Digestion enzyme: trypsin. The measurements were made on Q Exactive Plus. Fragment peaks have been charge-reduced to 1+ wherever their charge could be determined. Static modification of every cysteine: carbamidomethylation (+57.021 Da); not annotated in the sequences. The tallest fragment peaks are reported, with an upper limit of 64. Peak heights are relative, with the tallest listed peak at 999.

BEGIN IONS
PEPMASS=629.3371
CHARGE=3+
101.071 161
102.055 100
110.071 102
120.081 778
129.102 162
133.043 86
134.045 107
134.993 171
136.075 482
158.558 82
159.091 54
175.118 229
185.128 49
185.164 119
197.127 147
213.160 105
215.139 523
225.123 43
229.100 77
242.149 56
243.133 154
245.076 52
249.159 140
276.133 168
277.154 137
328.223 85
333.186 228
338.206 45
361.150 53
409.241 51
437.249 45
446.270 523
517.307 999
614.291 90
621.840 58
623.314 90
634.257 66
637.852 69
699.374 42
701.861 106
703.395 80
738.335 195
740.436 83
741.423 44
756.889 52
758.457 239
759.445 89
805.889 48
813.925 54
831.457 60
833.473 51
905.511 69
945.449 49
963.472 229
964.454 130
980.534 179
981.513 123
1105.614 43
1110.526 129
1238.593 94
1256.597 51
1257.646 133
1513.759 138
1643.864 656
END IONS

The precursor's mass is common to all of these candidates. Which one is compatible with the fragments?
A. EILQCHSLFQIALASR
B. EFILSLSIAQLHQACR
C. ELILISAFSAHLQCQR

A
b and y ion matches: 11 for A, 2 for B and 3 for C.

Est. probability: 99%
Fragment assignments:
175.118,y1
333.186,y3
446.270,y4
517.307,y5
758.457,y7
905.511,y8
621.840,y11++
701.861,y12++
1643.864,y14
243.133,b2
1256.597,b10
740.436,y7-H2O
741.423,y7-NH3
1513.759,y13-NH3
756.889,y13-H2O++
813.925,y14-NH3++
225.123,b2-H2O
338.206,b3-H2O
963.472,b8-H2O
964.454,b8-NH3
1110.526,b9-H2O
1238.593,b10-H2O
102.055,a1
215.139,a2
328.223,a3
185.128,internal IA
242.149,internal LQ
276.133,internal FQ
101.071,imm. Q
110.071,imm. H
120.081,imm. F
133.043,imm. C(cam)